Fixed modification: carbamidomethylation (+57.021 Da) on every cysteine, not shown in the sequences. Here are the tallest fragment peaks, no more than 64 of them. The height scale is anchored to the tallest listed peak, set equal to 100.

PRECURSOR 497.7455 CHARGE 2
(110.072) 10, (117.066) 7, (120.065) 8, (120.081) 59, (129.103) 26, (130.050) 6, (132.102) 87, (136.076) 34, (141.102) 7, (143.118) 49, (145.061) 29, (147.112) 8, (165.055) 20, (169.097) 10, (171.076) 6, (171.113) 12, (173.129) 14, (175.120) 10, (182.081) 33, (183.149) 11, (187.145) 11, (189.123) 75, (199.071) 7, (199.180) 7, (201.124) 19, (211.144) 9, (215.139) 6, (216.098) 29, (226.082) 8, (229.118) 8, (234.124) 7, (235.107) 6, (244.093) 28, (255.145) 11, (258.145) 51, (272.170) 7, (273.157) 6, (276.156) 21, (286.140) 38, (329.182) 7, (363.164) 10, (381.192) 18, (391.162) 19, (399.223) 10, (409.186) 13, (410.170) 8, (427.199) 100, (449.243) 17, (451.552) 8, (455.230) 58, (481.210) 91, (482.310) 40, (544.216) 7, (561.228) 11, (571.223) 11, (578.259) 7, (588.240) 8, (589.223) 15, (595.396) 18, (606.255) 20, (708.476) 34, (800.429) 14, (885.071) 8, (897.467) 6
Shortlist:
1) NEFSGALSGL [0.99]
Mods: none; Theoretical neutral mass: 993.4767 Da; Precursor error: -0.3 ppm; Backbone bonds with an ion: 6 of 9; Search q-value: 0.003; Protein: Threonine--tRNA ligase, cytoplasmic (THS1, P04801); Stretches of unproven order: N1-E2, S4-A6
Assignments: {"y1": 132.102, "y2": 189.123, "Imm-F": 120.081, "y3-H2O": 258.145, "a2": 216.098, "b2": 244.093, "y3": 276.156, "b6": 606.255, "b3": 391.162, "b6-NH3": 589.223, "y2-H2O": 171.113, "a3": 363.164, "b2-H2O": 226.082, "b6-H2O": 588.240, "int. SGAL": 329.182, "a6": 578.259}

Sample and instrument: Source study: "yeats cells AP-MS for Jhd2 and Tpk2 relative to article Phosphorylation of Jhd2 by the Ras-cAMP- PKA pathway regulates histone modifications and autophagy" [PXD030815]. Organism of origin: Saccharomyces cerevisiae. The study asks how glucose availability, via the Ras-cAMP-PKA pathway, regulates histone H3K4 trimethylation through phosphorylation of the demethylase Jhd2 by the PKA subunit Tpk2. Affinity purification-mass spectrometry of tagged Jhd2 and Tpk2 from yeast was used to find interacting proteins and to map Jhd2 phosphorylation sites (S321, S340). The sample: material: affinity-purified protein complexes from cell lysate; medium: YPD rich medium; time: grown to OD600 1.0; extract: anti-FLAG or IgG bead affinity purification, on-bead trypsin digest. The protease used was trypsin. The instrument in this experiment was Q Exactive HF; ions were fragmented by HCD.